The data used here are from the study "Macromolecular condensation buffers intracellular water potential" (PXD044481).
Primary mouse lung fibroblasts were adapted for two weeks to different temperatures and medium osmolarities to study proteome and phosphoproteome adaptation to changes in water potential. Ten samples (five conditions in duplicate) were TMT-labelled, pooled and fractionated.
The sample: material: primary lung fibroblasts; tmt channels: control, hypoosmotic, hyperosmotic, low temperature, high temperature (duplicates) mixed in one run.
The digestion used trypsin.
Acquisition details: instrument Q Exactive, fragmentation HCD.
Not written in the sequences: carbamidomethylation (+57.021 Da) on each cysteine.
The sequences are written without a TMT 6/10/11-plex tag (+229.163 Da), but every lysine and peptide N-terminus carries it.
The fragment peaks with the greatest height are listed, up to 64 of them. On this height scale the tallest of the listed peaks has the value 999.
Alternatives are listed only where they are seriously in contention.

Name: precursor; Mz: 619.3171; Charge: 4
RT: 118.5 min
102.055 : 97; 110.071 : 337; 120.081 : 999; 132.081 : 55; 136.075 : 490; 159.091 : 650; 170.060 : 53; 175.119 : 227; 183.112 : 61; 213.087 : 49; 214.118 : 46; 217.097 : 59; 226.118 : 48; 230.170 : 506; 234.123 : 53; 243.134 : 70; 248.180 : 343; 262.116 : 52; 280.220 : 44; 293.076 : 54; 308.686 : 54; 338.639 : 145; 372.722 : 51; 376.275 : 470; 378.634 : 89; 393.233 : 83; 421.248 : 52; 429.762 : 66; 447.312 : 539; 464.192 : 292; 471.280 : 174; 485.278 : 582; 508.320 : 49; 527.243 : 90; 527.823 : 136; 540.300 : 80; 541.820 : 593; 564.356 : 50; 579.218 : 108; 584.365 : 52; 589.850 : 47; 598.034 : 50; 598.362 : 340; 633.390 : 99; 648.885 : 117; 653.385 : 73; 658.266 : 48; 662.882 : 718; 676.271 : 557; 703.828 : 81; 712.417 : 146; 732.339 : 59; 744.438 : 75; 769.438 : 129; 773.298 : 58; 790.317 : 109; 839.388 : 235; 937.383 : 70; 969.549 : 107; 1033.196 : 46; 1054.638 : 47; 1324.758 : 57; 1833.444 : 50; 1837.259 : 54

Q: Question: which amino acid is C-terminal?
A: Arginine, R.

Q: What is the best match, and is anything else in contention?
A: RVMQPQILEVNFNPDCER, probability 0.99

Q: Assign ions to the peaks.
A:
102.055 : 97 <immonium E>; 110.071 : 337 <unknown>; 120.081 : 999 <immonium F>; 132.081 : 55 <unknown>; 136.075 : 490 <unknown>; 159.091 : 650 <unknown>; 170.060 : 53 <unknown>; 175.119 : 227 <y1>; 183.112 : 61 <unknown>; 213.087 : 49 <internal PD>; 214.118 : 46 <internal VN>; 217.097 : 59 <unknown>; 226.118 : 48 <internal QP>; 230.170 : 506 <cleaved tag>; 234.123 : 53 <internal NF-CO>; 243.134 : 70 <internal LE>; 248.180 : 343 <unknown>; 262.116 : 52 <internal NF>; 280.220 : 44 <unknown>; 293.076 : 54 <unknown>; 308.686 : 54 <unknown>; 338.639 : 145 <y5++>; 372.722 : 51 <b4++>; 376.275 : 470 <unknown>; 378.634 : 89 <unknown>; 393.233 : 83 <unknown>; 421.248 : 52 <b5++>; 429.762 : 66 <unknown>; 447.312 : 539 <unknown>; 464.192 : 292 <y3>; 471.280 : 174 <unknown>; 485.278 : 582 <b6++>; 508.320 : 49 <unknown>; 527.243 : 90 <unknown>; 527.823 : 136 <unknown>; 540.300 : 80 <unknown>; 541.820 : 593 <b7++>; 564.356 : 50 <unknown>; 579.218 : 108 <y4>; 584.365 : 52 <unknown>; 589.850 : 47 <b8-NH3++>; 598.034 : 50 <unknown>; 598.362 : 340 <b8++>; 633.390 : 99 <unknown>; 648.885 : 117 <unknown>; 653.385 : 73 <unknown>; 658.266 : 48 <y5-H2O>; 662.882 : 718 <b9++>; 676.271 : 557 <y5>; 703.828 : 81 <unknown>; 712.417 : 146 <b10++>; 732.339 : 59 <unknown>; 744.438 : 75 <b4>; 769.438 : 129 <b11++>; 773.298 : 58 <unknown>; 790.317 : 109 <y6>; 839.388 : 235 <unknown>; 937.383 : 70 <y7>; 969.549 : 107 <b6>; 1033.196 : 46 <unknown>; 1054.638 : 47 <unknown>; 1324.758 : 57 <b9>; 1833.444 : 50 <unknown>; 1837.259 : 54 <unknown>